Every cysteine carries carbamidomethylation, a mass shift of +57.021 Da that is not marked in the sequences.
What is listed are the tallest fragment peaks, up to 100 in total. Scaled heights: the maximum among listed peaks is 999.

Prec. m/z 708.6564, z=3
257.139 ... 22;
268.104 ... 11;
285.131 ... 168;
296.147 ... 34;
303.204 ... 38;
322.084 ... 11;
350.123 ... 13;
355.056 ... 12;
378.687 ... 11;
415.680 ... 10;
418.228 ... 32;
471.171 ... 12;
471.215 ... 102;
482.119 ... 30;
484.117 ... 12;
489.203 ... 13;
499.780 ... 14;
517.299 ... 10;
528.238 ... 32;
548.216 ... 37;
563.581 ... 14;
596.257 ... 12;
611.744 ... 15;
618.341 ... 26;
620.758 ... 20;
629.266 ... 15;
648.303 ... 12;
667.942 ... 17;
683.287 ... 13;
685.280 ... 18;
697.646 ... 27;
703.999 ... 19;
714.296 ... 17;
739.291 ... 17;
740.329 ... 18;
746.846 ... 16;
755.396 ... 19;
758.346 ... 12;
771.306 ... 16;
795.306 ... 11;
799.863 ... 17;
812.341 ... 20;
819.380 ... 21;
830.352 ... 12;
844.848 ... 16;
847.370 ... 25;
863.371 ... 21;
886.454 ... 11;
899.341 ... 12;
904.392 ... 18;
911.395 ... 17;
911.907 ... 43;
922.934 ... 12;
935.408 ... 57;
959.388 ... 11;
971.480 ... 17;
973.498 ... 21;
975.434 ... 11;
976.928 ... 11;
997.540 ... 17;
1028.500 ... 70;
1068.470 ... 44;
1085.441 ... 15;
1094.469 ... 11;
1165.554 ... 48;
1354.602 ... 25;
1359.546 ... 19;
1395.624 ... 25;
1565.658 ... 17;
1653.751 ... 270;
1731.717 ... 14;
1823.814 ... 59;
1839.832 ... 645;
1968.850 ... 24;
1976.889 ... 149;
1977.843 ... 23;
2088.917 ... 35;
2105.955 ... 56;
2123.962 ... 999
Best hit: FHWGSTNEHGSEHTVDGVK - 99%
Calculated monoisotopic mass: 2122.9457 Da
Explained intensity: 48%
Backbone bonds with an ion: 15 of 18
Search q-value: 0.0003
Neutral mass: 2122.947 Da
Order not fixed by the main ion series: S5-N7, G17-V18
Peak labels: 257.139 (a2) | 285.131 (b2) | 303.204 (y3) | 415.680 (b7++) | 418.228 (y4) | 471.215 (b3) | 517.299 (y5) | 528.238 (b4) | 611.744 (b11-H2O++) | 618.341 (y6) | 620.758 (b11++) | 685.280 (b12++) | 746.846 (y14-NH3++) | 755.396 (y7) | 812.341 (b7-H2O) | 830.352 (b7) | 844.848 (b15-H2O++) | 911.395 (b16++) | 911.907 (y17-NH3++) | 959.388 (b8) | 971.480 (y9) | 1028.500 (y10) | 1165.554 (y11) | 1653.751 (y16) | 1839.832 (y17) | 1976.889 (y18) | 1977.843 (b18)

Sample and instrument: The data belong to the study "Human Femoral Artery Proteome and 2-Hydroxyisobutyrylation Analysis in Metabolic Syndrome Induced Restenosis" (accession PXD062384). The sample was obtained from Homo sapiens. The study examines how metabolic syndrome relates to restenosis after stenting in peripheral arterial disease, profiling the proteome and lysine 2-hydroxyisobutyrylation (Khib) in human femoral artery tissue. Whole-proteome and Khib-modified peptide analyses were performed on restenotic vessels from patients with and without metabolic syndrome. Protein cleavage by trypsin. The peptides were measured on timsTOF Pro. Note that fragments of known charge are reported as if singly charged.